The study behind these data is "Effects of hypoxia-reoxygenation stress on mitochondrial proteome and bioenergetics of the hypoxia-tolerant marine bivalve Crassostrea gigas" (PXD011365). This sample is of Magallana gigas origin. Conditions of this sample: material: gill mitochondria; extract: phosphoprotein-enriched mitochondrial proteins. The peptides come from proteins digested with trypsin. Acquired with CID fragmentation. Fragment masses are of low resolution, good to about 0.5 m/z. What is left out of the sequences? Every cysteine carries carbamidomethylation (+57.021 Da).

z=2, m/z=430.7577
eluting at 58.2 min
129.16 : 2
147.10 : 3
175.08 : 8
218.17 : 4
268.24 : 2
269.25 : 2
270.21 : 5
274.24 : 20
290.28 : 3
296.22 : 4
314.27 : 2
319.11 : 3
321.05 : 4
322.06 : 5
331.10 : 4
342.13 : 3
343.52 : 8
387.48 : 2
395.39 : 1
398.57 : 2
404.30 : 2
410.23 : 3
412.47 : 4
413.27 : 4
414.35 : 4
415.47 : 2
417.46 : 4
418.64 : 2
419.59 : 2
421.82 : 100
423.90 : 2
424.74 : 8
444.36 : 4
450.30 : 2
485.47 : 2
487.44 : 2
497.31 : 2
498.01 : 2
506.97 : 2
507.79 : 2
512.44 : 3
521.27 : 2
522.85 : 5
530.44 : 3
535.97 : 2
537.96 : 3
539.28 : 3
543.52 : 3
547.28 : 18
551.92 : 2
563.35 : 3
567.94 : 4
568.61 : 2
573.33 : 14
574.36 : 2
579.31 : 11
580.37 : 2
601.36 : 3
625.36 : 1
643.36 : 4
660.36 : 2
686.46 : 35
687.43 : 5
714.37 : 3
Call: SSLEILAK [99%]
Modified residues: none
Theoretical neutral mass: 859.5015 Da
Bond coverage: 5 of 7
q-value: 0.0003
Measured neutral mass: 859.501 Da
Order not fixed by the main ion series: none
Matched peaks:
175.08	b2
218.17	y2
270.21	b3-18
314.27	y3-17
421.82	parent-18^2+
444.36	y4
573.33	y5
574.36	y5 iso1
643.36	b6
686.46	y6
687.43	y6 iso1
714.37	b7